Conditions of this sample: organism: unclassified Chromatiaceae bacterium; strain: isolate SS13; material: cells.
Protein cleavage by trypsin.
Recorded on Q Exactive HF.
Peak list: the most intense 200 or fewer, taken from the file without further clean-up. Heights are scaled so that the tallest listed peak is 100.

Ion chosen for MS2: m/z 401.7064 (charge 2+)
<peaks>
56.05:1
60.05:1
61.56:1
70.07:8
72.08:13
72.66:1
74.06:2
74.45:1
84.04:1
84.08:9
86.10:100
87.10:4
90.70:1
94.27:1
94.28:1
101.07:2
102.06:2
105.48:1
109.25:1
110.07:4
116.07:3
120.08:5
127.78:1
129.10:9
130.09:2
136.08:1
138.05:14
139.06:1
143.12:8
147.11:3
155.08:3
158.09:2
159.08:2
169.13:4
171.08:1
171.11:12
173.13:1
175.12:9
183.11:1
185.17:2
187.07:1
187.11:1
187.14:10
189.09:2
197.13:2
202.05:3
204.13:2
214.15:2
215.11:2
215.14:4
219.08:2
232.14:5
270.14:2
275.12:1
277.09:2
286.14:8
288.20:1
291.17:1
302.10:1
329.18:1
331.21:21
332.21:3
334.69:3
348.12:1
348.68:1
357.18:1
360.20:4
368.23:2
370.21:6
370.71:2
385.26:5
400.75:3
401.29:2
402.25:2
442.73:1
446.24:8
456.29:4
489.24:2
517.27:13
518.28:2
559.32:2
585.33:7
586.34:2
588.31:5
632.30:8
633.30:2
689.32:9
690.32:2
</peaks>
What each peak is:
y1 175.12
y2 232.14
y3 331.21
y4 446.24
y5 517.27
y6 632.30
y7 689.32
b2 171.11
b3 286.14
b4 357.18
y1-NH3 158.09
y2-NH3 215.11
a2 143.12
a4 329.18
internal-DA-CO 159.08
internal-DA 187.07
internal-DAD 302.10
V immonium 72.08
L/I immonium 86.10
L/I immonium iso1 87.10
y3 iso1 332.21
y5 iso1 518.28
y6 iso1 633.30
y7 iso1 690.32
Potential peptides:
1. LGDADVGR (confidence 99%)
PTMs: none | Monoisotopic mass: 801.3981 Da | Mass error: +0.2 ppm | Matched intensity: 57% | Cleavages seen: 7 of 7 | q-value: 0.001 | Observed mass: 801.398 Da | Residues whose order the peaks leave open: none